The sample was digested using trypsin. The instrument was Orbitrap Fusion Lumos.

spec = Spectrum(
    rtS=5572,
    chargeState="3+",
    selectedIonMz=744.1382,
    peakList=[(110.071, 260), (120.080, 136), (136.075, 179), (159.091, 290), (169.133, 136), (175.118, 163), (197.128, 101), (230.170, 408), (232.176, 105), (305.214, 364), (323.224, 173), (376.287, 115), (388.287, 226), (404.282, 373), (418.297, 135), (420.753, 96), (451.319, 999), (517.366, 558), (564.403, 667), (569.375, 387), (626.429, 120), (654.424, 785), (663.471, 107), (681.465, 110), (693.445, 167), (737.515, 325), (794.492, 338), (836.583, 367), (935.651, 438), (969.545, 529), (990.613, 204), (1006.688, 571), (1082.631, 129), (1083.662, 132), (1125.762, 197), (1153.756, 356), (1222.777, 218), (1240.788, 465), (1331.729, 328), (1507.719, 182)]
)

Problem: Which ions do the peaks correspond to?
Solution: y1+ +K[TMTpro] = 451.32, y2+ +L = 564.40, y3+ +E = 693.45, y4+ +T = 794.49, y6+ +PV = 990.61, b1+ +[TMTpro]-K[TMTpro] = 737.52, b2+ +V = 836.58, b3+ +V = 935.65, b4+ +A = 1006.69, b5+ +F = 1153.76, b6+ +S = 1240.79, b6-H2O+ = 1222.78, a5+ = 1125.76, int. PV-CO = 169.13, int. PV = 197.13, imm(F) = 120.08, tag ion = 305.21

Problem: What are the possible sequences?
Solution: [TMTpro]-K[TMTpro]VVAFSPVTELK[TMTpro] (prob. 0.99)